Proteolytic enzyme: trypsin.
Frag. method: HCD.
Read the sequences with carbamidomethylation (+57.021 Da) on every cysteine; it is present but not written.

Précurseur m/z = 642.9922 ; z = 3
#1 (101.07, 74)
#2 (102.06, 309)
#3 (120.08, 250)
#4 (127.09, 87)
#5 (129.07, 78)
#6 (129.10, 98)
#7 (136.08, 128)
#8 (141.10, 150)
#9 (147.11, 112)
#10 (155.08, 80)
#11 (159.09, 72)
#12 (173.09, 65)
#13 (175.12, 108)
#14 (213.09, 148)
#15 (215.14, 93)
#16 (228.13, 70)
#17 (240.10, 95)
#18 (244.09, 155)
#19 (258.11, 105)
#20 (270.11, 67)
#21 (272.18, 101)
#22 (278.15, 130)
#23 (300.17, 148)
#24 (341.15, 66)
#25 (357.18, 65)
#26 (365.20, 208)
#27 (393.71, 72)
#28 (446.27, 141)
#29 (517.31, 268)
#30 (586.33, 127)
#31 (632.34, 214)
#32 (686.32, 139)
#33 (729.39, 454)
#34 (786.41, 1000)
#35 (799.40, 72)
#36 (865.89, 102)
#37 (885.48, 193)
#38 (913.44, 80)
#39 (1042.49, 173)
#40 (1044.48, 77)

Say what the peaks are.
175.12 is y1, 446.27 is y4, 517.31 is y5, 632.34 is y6, 729.39 is y7, 365.20 is y7(2+), 786.41 is y8, 393.71 is y8(2+), 885.48 is y9, 300.17 is b2, 686.32 is b5, 799.40 is b6, 913.44 is b7, 1042.49 is b8, 272.18 is a2, 127.09 is int(GP-CO), 155.08 is int(GP), 213.09 is int(PD), 228.13 is int(LN), 240.10 is int(QE-H2O), 244.09 is int(NE), 258.11 is int(QE), 270.11 is int(GPD), 341.15 is int(GPDA), 357.18 is int(ELN), 101.07 is imm. Q, 102.06 is imm. E, 159.09 is imm. W

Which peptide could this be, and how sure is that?
LWQEELNEVGPDAASLR
Reliability: 99%

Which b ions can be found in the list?
b2, b5, b6, b7 and b8.

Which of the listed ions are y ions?
y1, y4, y5, y6, y7, y8 and y9.

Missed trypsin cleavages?
None present.

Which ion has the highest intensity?
mz=786.41; ion=y8; description=the last 8 residues (GPDAASLR), charge 1+